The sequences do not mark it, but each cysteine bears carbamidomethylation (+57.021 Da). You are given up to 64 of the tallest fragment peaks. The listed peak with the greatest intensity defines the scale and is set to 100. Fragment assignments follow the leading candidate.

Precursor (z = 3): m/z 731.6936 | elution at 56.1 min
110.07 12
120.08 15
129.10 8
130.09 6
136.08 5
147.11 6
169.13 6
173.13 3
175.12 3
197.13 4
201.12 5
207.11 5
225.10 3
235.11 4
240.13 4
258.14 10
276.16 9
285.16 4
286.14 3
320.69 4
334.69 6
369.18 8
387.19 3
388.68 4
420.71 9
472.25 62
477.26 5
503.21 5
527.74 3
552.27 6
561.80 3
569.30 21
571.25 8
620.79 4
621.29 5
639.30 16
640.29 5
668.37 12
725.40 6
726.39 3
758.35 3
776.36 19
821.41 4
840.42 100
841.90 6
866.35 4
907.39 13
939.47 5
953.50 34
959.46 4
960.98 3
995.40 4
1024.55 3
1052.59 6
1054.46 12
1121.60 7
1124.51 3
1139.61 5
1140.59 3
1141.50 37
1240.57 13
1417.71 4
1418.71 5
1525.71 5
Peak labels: y1+ +K (147.11) | y2+ +E (276.16) | y4+ +FE (552.27) | y5+ +S (639.30) | y6+ +H (776.36) | y6++ (388.68) | y7+ +M (907.39) | y8+ +F (1054.46) | y8++ (527.74) | y9+ +S (1141.50) | y9++ (571.25) | y10+ +V (1240.57) | y10++ (620.79) | y13+ +GDI (1525.71) | b4+ (472.25) | b5+ +P (569.30) | b5++ (285.16) | b6+ +V (668.37) | b6++ (334.69) | b7+ +G (725.40) | b8+ +D (840.42) | b8++ (420.71) | b9+ +I (953.50) | b9++ (477.26) | b11+ +VS (1139.61) | b13+ +FM (1417.71) | b15++ +HS (821.41) | b17++ +FE (959.46) | y1-H2O+ (129.10) | y1-NH3+ (130.09) | y2-H2O+ (258.14) | y3-H2O+ (387.19) | y5-H2O+ (621.29) | y6-H2O+ (758.35) | b2-NH3++ (120.08) | b11-H2O+ (1121.60) | b11-NH3++ (561.80) | PV-CO internal (169.13) | VT-CO internal (173.13) | PV internal (197.13) | VT internal (201.12) | SF-CO internal (207.11) | HS internal (225.10) | SF internal (235.11) | GDI internal (286.14) | DPVG internal (369.18) | SFMH internal (503.21) | Imm-H (110.07) | b13+ iso1 (1418.71)
Best match: RVTDPVGDIVSFMHSFEEK, 99%
Formula: C97H149N25O31S; Calculated monoisotopic mass: 2192.0572 Da; Error: +0.8 ppm; Bond coverage: 14 of 18; Protein: FAS-associated factor 2 (FAF2, Q96CS3); Position in protein: 128-146; Protein's organism: Homo sapiens; Order not fixed by the main ion series: R1-D4, F16-E17

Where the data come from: The sample originates from Homo sapiens. Precursors were fragmented using HCD.